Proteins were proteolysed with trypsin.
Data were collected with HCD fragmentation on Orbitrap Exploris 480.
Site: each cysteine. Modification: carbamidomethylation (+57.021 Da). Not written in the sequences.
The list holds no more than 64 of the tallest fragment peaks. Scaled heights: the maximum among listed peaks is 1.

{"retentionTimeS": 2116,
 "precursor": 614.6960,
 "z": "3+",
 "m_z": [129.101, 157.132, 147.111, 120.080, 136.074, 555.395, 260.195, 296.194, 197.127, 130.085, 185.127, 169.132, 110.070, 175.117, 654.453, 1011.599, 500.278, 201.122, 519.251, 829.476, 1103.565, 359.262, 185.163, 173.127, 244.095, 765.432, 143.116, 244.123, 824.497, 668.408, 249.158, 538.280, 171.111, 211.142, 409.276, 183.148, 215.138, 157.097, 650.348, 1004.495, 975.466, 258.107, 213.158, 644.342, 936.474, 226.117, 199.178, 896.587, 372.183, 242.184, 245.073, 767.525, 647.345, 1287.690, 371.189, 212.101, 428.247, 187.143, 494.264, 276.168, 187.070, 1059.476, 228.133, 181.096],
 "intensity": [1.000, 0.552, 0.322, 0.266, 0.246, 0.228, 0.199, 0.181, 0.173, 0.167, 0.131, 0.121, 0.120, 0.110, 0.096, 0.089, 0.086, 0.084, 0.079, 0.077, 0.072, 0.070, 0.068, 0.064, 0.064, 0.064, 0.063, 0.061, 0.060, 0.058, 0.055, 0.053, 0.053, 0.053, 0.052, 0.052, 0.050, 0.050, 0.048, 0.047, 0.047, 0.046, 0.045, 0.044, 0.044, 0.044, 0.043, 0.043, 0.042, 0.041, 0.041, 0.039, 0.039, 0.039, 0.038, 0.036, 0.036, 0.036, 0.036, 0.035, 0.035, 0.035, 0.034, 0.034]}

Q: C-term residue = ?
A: Lysine, symbol K.

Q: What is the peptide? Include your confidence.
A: AIKDGAFKDEIVPVVIK 99%

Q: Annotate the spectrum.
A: {"immonium F": 120.080, "y1-H2O": 129.101, "y1-NH3": 130.085, "y1": 147.111, "a2": 157.132, "internal VP-CO": 169.132, "b2": 185.127, "internal IV-CO": 185.163, "internal VP": 197.127, "internal IV": 213.158, "y2-H2O": 242.184, "internal DE": 245.073, "y2": 260.195, "internal FK": 276.168, "b3-NH3": 296.194, "y3": 359.262, "internal KDGA": 372.183, "internal IVPV": 409.276, "b4": 428.247, "b10++": 538.280, "y5": 555.395, "b12++": 644.342, "y6": 654.453, "y14++": 765.432, "y7": 767.525, "y15++": 829.476, "y8": 896.587, "y9": 1011.599, "b12": 1287.690}

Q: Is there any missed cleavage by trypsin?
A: Cleavage did not occur after K3 and K8; the total is 2.

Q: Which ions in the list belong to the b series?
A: b2, b4, b10 and b12.

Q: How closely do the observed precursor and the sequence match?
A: We calculate m/z 614.6960, so the error is 0.0 ppm.

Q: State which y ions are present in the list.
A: y1, y2, y3, y5, y6, y7, y8, y9, y14 and y15.